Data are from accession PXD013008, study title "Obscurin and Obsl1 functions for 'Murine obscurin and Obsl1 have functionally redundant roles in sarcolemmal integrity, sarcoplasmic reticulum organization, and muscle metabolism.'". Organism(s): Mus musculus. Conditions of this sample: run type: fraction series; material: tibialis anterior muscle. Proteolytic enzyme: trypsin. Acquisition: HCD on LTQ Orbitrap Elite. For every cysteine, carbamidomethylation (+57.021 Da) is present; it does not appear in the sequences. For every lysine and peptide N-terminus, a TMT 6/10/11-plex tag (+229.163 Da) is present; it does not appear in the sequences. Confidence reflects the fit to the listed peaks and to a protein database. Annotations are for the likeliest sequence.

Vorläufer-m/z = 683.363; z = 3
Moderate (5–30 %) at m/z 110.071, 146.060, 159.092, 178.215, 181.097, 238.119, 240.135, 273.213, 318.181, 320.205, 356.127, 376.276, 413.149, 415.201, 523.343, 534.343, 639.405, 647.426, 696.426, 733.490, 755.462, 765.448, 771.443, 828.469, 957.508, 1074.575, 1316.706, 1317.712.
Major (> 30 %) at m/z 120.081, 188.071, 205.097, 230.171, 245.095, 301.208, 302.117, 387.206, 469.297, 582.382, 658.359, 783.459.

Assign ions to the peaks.
205.097 (y1 +W); 318.181 (y2 +L); 301.208 (b1 +A); 469.297 (b3 +PA); 582.382 (b4 +L); 639.405 (b5 +G); 696.426 (b6 +G); 783.459 (b7 +S); 1074.575 (b10 +FSG); 1316.706 (b12 +LE); 765.448 (b7-H2O); 273.213 (a1); 755.462 (a7); 245.095 (int(PM(+15.99))); 302.117 (int(PM(+15.99)G)); 415.201 (int(PM(+15.99)GL)); 120.081 (Imm-F); 159.092 (Imm-W); 230.171 (cleaved tag); 1317.712 (b12 iso1)

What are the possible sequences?
1. APALGGSFSGLEPM(+15.99)GLLW (90%)
2. APALGGSFSGLEP(+15.99)MGLLW (10%)
Too few site-determining ions to place the modification firmly.

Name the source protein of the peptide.
Acyl-coenzyme A thioesterase 2, mitochondrial (Acot2, Q9QYR9), residues 106 to 123.

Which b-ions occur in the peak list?
b1, b3, b4, b5, b6, b7, b10 and b12.

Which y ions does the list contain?
y1 and y2.

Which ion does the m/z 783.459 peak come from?
m/z 783.459 is b7: the first 7 residues (APALGGS), charge 1+.